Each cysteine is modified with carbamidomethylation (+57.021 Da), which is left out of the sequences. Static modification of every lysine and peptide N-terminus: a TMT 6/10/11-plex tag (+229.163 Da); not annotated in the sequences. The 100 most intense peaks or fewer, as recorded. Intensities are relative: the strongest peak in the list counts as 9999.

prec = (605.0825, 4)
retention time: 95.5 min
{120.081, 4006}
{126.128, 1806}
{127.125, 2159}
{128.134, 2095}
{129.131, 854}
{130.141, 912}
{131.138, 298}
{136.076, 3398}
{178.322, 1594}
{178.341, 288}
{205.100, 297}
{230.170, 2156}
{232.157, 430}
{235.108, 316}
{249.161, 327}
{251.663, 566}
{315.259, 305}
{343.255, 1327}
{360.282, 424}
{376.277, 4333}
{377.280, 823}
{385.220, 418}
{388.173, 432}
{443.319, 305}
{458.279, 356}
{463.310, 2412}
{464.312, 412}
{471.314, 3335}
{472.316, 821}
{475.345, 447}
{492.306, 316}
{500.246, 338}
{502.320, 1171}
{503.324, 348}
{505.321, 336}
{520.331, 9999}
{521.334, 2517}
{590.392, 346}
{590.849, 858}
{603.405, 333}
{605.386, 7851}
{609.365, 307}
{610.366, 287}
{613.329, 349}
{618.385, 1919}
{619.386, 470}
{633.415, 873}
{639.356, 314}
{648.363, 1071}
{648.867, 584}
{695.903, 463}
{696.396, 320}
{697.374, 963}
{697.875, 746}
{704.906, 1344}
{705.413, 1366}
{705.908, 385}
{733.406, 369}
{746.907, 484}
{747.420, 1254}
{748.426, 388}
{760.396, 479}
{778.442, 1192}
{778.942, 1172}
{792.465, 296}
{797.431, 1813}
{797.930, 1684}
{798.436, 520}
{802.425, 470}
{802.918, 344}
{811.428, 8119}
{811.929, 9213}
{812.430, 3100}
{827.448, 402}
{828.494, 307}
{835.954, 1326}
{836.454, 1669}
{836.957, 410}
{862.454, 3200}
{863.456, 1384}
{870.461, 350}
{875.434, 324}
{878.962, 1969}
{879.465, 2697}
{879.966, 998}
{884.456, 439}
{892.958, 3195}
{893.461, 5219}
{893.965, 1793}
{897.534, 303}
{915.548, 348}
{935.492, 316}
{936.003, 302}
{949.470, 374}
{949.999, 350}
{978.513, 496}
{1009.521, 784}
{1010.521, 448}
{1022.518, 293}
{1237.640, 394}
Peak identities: 376.277 (y1 +K), 463.310 (y2 +S), 232.157 (y2(2+)), 520.331 (y3 +G), 633.415 (y4 +L), 590.849 (y8(2+)), 648.363 (y9(2+) +D), 704.906 (y10(2+) +I), 778.442 (y11(2+) +F), 835.954 (y12(2+) +D), 343.255 (b1 +L), 471.314 (b2 +Q), 618.385 (b3 +F), 747.420 (b4 +E), 862.454 (b5 +D), 1009.521 (b6 +F), 1237.640 (b8 +ID), 697.374 (b9(2+) +R), 746.907 (b10(2+) +V), 811.428 (b11(2+) +E), 892.958 (b12(2+) +Y), 502.320 (y3-H2O), 251.663 (y3-H2O(2+)), 639.356 (y9-H2O(2+)), 695.903 (y10-H2O(2+)), 696.396 (y10-NH3(2+)), 827.448 (y12-NH3(2+)), 802.425 (b11-H2O(2+)), 315.259 (a1), 443.319 (a2), 590.392 (a3), 385.220 (internal IDR), 500.246 (internal DRVE), 120.081 (Imm-F), 136.076 (Imm-Y), 230.170 (tag ion), 126.128 (reporter ion), 127.125 (reporter ion), 128.134 (reporter ion), 129.131 (reporter ion), 130.141 (reporter ion), 131.138 (reporter ion), 377.280 (y1 13C), 464.312 (y2 13C), 472.316 (b2 13C), 503.324 (y3-H2O 13C), 521.334 (y3 13C), 619.386 (b3 13C), 648.867 (y9(2+) 13C), 697.875 (b9(2+) 13C), 705.413 (y10(2+) 13C), 705.908 (y10(2+) 13C2), 748.426 (b4 13C), 778.942 (y11(2+) 13C), 811.929 (b11(2+) 13C), 812.430 (b11(2+) 13C2), 836.454 (y12(2+) 13C), 836.957 (y12(2+) 13C2), 863.456 (b5 13C), 893.461 (b12(2+) 13C), 893.965 (b12(2+) 13C2), 1010.521 (b6 13C)
Top candidate: LQFEDFIDRVEYLGSK 99%
Molecular formula: C106[13C]8H175N23[15N]2O32
Theoretical neutral mass: 2416.3044 Da
Share of listed intensity explained: 78%
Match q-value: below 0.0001
Protein: TIMELESS-interacting protein (TIPIN, Q9BVW5)
Position in protein: 118-133
Order not shown by the fragments: none

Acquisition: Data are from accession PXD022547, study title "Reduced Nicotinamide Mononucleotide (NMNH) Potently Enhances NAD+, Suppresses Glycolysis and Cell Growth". Organism of origin: Homo sapiens. Sample details: material: cultured cells. The protease here was trypsin. Peptides were fragmented with HCD and the spectra were recorded on Orbitrap Fusion Lumos.